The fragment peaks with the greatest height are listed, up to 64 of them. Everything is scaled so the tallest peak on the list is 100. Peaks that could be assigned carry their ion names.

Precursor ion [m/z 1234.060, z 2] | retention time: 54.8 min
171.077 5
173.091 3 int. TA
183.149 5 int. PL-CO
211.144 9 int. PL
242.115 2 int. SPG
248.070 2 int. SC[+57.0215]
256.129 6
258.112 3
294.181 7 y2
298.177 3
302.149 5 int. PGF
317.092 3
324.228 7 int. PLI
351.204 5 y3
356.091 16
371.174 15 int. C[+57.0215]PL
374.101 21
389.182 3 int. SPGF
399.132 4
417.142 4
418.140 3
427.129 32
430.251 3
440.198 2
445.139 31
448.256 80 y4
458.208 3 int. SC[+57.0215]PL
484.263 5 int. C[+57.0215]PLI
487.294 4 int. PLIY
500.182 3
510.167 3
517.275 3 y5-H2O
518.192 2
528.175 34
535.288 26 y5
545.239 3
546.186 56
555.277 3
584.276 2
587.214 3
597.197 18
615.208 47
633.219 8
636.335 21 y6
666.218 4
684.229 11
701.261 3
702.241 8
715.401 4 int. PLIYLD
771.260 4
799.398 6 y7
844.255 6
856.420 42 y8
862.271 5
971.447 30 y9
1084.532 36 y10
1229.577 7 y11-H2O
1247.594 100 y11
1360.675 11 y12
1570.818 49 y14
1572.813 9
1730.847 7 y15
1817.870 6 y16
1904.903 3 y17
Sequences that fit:
1. C[+57.0215]ETATSSC[+57.0215]PLIYLDGYTSPGFK (0.99)
PTMs: carbamidomethylation on C1 and carbamidomethylation on C8
Molecular formula: C108H163N25O37S2
Explained intensity: 58%
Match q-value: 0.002
Organism: Mus musculus
Observed mass: 2466.105 Da
Residues the ladder does not order: C1-T5, P9-L10, F21-K22

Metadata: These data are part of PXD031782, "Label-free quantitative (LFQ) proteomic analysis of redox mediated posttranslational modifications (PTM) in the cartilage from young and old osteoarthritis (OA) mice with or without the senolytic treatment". Sample organism: Mus musculus. The study asks whether intra-articular senolytic treatment (UBX0101, a p53/MDM2 interaction inhibitor) changes oxidative post-translational modifications (advanced glycation and lipoxidation end products) and protein abundance in knee joint cartilage of young and aged mice with surgically induced osteoarthritis. Young (10 week) and aged (19 month) male mice received anterior cruciate ligament transection and then vehicle or UBX0101 injections, and cartilage proteins were analysed by label-free proteomics. Conditions of this sample: strain: C57BL/6; material: knee joint cartilage; health: osteoarthritis (anterior cruciate ligament transection). The peptides come from proteins digested with trypsin. Data were collected on Q Exactive HF.